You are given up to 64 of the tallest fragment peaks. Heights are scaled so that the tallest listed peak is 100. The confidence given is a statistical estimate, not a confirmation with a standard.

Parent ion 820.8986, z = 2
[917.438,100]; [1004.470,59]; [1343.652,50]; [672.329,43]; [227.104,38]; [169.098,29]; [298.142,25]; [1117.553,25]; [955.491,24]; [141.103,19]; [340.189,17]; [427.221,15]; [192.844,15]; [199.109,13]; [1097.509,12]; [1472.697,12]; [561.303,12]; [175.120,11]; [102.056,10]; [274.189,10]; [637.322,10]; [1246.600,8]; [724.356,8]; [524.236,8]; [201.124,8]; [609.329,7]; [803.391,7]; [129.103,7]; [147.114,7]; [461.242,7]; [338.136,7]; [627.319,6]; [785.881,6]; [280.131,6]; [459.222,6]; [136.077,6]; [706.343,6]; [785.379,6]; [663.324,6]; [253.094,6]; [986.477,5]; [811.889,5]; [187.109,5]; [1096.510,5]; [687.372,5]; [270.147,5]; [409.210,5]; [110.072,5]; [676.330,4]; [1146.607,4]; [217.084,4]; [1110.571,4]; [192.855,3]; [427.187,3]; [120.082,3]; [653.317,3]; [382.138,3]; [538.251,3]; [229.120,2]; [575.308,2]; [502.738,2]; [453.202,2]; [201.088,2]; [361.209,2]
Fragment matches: [(175.120, "y1+ +R"), (274.189, "y2+ +V"), (561.303, "y5+ +ASE"), (676.330, "y6+ +D"), (917.438, "y9+ +PGS"), (459.222, "y9++"), (1004.470, "y10+ +S"), (502.738, "y10++"), (1117.553, "y11+ +L"), (1246.600, "y12+ +Q(+0.98)"), (1343.652, "y13+ +P"), (672.329, "y13++"), (1472.697, "y14+ +E"), (785.379, "y15++ +P"), (169.098, "b2+ +AP"), (298.142, "b3+ +E"), (524.236, "b5+ +PQ(+0.98)"), (637.322, "b6+ +L"), (724.356, "b7+ +S"), (663.324, "y13-H2O++"), (280.131, "b3-H2O+"), (706.343, "b7-H2O+"), (803.391, "b8-H2O+"), (141.103, "a2+"), (270.147, "a3+"), (609.329, "a6+"), (811.889, "prec-H2O++"), (199.109, "internal PE-CO"), (201.124, "internal LS"), (217.084, "internal SE"), (227.104, "internal PE"), (229.120, "internal EV"), (340.189, "internal PQ(+0.98)L"), (427.221, "internal PQ(+0.98)LS"), (453.202, "internal PEPQ(+0.98)"), (653.317, "internal PEPQ(+0.98)LS"), (102.056, "imm(E)"), (785.881, "y15++ isotope")]
ID: APEPQ(+0.98)LSPGSDASEVR
Est. probability: 0.99
Modifications: deamidation on Q5 | Molecular formula: C68H109N19O28 | Calculated monoisotopic mass: 1639.7689 Da | Mass error: +8.3 ppm | Backbone bonds with an ion: 11 of 15 | From protein: Epidermal growth factor receptor kinase substrate 8-like protein 1 (EPS8L1, Q8TE68) | Residues: 625-640 | Protein's organism: Homo sapiens

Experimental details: This one is from Homo sapiens. Recorded for this sample: material: saliva; clinical group: healthy; fraction: 7. The digestion used trypsin. Fragmentation was carried out by HCD.